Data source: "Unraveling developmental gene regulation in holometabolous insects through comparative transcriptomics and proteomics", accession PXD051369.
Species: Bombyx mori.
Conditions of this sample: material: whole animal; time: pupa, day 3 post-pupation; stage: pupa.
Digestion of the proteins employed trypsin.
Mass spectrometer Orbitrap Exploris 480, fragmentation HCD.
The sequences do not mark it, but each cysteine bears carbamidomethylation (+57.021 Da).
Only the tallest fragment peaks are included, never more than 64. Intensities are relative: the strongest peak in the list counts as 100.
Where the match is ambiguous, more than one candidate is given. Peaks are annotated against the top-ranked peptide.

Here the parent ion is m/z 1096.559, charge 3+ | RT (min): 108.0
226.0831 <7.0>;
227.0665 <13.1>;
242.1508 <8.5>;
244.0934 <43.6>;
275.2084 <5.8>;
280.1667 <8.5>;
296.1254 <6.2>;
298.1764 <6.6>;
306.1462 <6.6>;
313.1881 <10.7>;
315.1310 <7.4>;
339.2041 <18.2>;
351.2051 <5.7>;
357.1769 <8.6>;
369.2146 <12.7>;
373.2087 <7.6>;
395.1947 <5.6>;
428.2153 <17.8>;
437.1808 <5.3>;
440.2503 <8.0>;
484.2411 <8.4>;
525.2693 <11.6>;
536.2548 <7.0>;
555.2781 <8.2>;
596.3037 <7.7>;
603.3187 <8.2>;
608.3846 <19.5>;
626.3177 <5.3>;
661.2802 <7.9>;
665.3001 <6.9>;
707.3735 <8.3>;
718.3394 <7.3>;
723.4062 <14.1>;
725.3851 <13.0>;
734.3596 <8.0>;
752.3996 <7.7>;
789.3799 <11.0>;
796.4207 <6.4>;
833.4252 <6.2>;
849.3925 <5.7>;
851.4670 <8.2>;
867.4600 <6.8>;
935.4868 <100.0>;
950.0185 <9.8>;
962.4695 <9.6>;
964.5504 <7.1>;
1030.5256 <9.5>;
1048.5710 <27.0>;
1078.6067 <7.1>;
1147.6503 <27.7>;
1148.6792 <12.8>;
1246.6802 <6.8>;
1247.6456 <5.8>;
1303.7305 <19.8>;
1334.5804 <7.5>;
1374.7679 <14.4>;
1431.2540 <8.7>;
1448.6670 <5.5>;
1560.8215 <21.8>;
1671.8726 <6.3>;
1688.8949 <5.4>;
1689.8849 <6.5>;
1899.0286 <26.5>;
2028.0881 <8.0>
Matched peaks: 275.21 [y2] | 608.38 [y5] | 723.41 [y6] | 935.49 [y8] | 1048.57 [y9] | 1147.65 [y10] | 1303.73 [y12] | 1374.77 [y13] | 1560.82 [y15] | 1688.89 [y16] | 1899.03 [y18] | 950.02 [y18 2+] | 2028.09 [y19] | 313.19 [b3] | 428.22 [b4] | 525.27 [b5] | 626.32 [b6] | 725.39 [b7] | 796.42 [b8] | 867.46 [b9] | 1030.53 [b10] | 1671.87 [y16-NH3] | 707.37 [b7-H2O] | 242.15 [internal-LQ] | 244.09 [internal-QD] | 280.17 [internal-PTV-H2O] | 298.18 [internal-PTV] | 306.15 [internal-AAY] | 315.13 [internal-QGE] | 339.20 [internal-PIQ] | 357.18 [internal-LQD] | 369.21 [internal-PTVA] | 440.25 [internal-PTVAA] | 596.30 [internal-PIQGEA] | 603.32 [internal-PTVAAY] | 661.28 [internal-PDDGYL] | 1689.88 [y16 M+1]
Suggested sequence: ALQDPTVAAYMVEPIQGEAGVVIPDDGYLKK
Confidence in the match: 90%
Next best: none close
From protein: Ornithine aminotransferase (101738901, A0A8R2ASW3); Residues: 186-216; Measured neutral mass: 3286.655 Da; Order taken from the database: A1-Q3, M11-V12, P14-I15, G17-E18, G20-V21, P24-D25, G27-L29